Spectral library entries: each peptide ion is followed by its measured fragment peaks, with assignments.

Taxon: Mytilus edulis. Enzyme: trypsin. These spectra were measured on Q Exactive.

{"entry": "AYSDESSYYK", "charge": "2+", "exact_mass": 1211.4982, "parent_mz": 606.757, "m_z": [84.045,84.081,86.097,91.054,101.071,102.055,110.071,119.049,120.081,129.102,130.086,136.076,147.113,157.060,175.071,175.119,203.066,207.112,217.081,223.107,235.107,245.076,251.102,285.134,286.103,289.161,299.138,310.176,314.099,320.123,330.181,332.108,338.135,348.192,383.120,401.128,419.140,470.151,473.240,488.160,533.234,560.271,604.270,633.212,647.302,648.296,651.224,669.236,695.298,715.303,716.343,727.373,732.329,752.318,758.335,776.344,845.401,849.376,891.371,960.396,973.451,978.403,988.383,1141.465], "i": [5.94,10.71,10.91,4.26,3.33,3.88,4.60,2.63,5.36,15.30,4.05,100.00,9.26,2.38,1.84,7.20,3.67,60.50,1.88,3.29,10.58,2.41,3.42,1.78,1.86,4.67,1.61,13.24,2.13,2.52,1.75,5.10,1.88,1.65,1.59,3.19,1.84,2.34,6.26,3.12,1.61,5.25,3.73,2.20,9.01,2.13,3.16,1.61,2.04,1.94,1.54,1.63,1.94,2.83,1.74,8.07,2.31,3.29,8.45,3.19,1.60,33.74,3.17,1.77], "ann": ["E-H2O immonium","K-NH3 immonium","","","","E immonium","","","","y(1)-H2O","y(1)-NH3","Y immonium","y(1)","internal SS-H2O","internal SS","","internal SD","a(2)","internal ES","internal YS-CO","b(2)","internal DE","internal YS","","","","","y(2)","internal SDE-H2O","internal SSY-H2O","","internal SDE","internal SSY","","","","internal SDES","","y(3)","","","y(4)","","","y(5)","","","","","","","","","","y(6)-H2O","y(6)","","","y(7)","y(8)-H2O","","y(8)","","y(9)"]}
Match confidence: 0.99